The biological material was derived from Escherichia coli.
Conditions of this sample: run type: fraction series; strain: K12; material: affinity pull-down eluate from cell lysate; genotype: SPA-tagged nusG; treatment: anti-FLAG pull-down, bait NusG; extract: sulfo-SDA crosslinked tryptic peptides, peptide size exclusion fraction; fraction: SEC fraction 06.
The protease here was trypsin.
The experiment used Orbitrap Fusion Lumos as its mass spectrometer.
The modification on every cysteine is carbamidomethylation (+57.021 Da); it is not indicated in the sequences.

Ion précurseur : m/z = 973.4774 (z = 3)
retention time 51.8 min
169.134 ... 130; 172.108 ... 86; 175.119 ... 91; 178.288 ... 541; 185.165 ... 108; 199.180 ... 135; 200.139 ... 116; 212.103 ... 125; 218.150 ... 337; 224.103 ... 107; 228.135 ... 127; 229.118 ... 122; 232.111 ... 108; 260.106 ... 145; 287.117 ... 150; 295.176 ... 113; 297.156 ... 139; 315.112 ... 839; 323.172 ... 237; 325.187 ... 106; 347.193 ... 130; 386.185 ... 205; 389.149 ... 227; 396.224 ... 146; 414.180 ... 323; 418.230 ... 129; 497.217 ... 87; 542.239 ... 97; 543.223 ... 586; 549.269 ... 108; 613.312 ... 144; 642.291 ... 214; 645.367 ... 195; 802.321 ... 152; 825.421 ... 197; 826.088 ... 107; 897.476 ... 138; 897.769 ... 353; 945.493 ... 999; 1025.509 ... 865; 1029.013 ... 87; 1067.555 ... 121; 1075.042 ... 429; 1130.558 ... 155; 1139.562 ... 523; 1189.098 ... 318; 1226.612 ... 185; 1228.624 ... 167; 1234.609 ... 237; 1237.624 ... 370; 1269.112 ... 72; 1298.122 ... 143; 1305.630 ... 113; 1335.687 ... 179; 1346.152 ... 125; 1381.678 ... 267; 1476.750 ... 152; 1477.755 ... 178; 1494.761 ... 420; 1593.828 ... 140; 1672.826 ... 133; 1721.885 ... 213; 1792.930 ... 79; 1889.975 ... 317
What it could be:
#1 GGLPGCVEVCPAGAVIFGTREELMAEAK, 99%
Elemental formula: C125H204N34O40S3 | Calculated mass: 2917.4136 Da | Precursor error: -1.1 ppm | Share of listed intensity explained: 68% | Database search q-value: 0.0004 | Species: Escherichia coli | Order not fixed by the main ion series: G1-L3, G13-A14, G18-L23, A27-K28
Annotated peaks:
200.139  a3
218.150  y2
228.135  b3
229.118  int VE
232.111  int CV-CO
260.106  int CV
297.156  int PAGA
315.112  int PGC
325.187  b4
347.193  y3
389.149  int CVE
396.224  int PAGAV
414.180  int PGCV
418.230  y4
542.239  b6
543.223  int PGCVE
549.269  y5
642.291  int PGCVEV
897.769  y25+++
945.493  y18++
1025.509  y19++
1075.042  y20++
1130.558  y21-H2O++
1139.562  y21++
1189.098  y22++
1234.609  y11
1269.112  y23++
1346.152  y25++
1381.678  y12
1476.750  y13-H2O
1477.755  y13-H2O isotope
1494.761  y13
1593.828  y14
1721.885  y16
1792.930  y17
1889.975  y18